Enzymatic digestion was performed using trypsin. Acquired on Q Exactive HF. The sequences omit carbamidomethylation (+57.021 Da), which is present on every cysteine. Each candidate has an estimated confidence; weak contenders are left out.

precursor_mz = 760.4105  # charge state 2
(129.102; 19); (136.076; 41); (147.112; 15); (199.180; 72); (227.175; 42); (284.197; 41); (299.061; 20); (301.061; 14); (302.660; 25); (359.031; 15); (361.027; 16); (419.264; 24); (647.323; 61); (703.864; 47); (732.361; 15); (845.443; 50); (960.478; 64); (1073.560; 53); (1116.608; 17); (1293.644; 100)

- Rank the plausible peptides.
  ILGYLDIGRDEGAK
Match confidence: 0.99

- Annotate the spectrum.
  147.112,y(1)
732.361,y(7)
845.443,y(8)
960.478,y(9)
1073.560,y(10)
1293.644,y(12)
647.323,y(12)++
703.864,y(13)++
227.175,b(2)
284.197,b(3)
1116.608,b(10)
129.102,y(1)-H2O
199.180,a(2)
136.076,imm Y